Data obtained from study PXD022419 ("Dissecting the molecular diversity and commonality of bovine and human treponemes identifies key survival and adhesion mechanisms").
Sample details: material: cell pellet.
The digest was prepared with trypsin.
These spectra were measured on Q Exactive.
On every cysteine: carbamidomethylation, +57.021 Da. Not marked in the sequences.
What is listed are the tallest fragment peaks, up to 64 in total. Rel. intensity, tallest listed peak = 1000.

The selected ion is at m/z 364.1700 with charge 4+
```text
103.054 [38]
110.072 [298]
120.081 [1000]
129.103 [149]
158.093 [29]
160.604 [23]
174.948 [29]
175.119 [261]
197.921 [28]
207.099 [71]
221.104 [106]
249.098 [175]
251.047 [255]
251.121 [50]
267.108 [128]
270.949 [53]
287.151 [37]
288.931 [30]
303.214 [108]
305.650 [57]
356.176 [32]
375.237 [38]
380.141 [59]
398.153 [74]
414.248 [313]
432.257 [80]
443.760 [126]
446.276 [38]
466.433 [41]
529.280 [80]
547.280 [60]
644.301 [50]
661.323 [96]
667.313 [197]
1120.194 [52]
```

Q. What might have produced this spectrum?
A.
* TEHMFFNDEKR (confidence 0.99)

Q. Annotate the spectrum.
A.
175.119	y1
303.214	y2
432.257	y3
547.280	y4
661.323	y5
158.093	y1-NH3
414.248	y3-H2O
644.301	y5-NH3
249.098	internal EH-H2O
267.108	internal EH
380.141	internal EHM-H2O
398.153	internal EHM
110.072	Imm-H
120.081	Imm-F

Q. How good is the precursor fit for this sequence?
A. Since the calculated m/z is 364.1687, the error works out to +3.6 ppm.

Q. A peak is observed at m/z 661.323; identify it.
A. m/z 661.323 is due to y5, that is, the last 5 residues (NDEKR), charge 1+.